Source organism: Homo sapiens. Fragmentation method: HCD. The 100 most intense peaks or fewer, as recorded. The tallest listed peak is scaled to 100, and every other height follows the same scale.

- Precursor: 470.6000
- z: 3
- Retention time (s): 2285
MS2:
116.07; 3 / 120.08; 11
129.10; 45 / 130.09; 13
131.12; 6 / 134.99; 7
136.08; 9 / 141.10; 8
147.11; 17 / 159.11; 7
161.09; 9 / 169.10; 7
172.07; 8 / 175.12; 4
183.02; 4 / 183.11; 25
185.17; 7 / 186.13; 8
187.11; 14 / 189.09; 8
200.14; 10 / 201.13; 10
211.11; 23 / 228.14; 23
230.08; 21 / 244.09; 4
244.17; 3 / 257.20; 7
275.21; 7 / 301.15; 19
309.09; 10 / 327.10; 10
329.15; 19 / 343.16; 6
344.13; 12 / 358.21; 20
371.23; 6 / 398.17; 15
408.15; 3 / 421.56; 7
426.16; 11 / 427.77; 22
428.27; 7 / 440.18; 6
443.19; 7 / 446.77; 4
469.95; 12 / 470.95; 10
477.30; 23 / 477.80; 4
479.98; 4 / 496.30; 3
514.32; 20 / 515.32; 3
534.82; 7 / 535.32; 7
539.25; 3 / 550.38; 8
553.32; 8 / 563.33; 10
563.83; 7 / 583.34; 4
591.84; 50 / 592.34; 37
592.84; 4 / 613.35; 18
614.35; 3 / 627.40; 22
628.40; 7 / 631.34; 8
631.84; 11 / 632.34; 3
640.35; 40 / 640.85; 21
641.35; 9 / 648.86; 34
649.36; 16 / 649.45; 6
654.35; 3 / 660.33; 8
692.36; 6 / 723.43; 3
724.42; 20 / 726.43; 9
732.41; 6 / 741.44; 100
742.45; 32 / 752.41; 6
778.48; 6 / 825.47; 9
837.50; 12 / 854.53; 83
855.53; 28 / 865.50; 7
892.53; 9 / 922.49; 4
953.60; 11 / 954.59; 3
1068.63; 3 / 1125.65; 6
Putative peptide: LNGGDVINLRPNK (probable, 90%)
PTMs: none
Precursor mass error: -0.3 ppm
Protein's organism: Homo sapiens
Residues the ladder does not order: P11-N12
What each peak is: 129.10 -> y1-18, 130.09 -> y1-17, 147.11 -> y1, 172.07 -> internal-NG, 200.14 -> a2, 211.11 -> b2-17, 228.14 -> b2, 230.08 -> internal-GGD, 329.15 -> internal-GGDV, 344.13 -> internal-NGGD, 358.21 -> y3, 371.23 -> y6^2, 427.77 -> y7^2, 428.27 -> y7^2 13C, 440.18 -> b5-17, 477.30 -> y8^2, 477.80 -> y8^2 13C, 496.30 -> y4-18, 514.32 -> y4, 515.32 -> y4 13C, 534.82 -> y9^2, 535.32 -> y9^2 13C, 539.25 -> b6-17, 563.33 -> y10^2, 563.83 -> y10^2 13C, 591.84 -> y11^2, 592.34 -> y11^2 13C, 592.84 -> y11^2 13C2, 627.40 -> y5, 628.40 -> y5 13C, 640.35 -> y12-17^2, 640.85 -> y12-17^2 13C, 641.35 -> y12-17^2 13C2, 648.86 -> y12^2, 649.36 -> y12^2 13C, 724.42 -> y6-17, 741.44 -> y6, 742.45 -> y6 13C, 837.50 -> y7-17, 854.53 -> y7, 855.53 -> y7 13C, 953.60 -> y8, 1068.63 -> y9, 1125.65 -> y10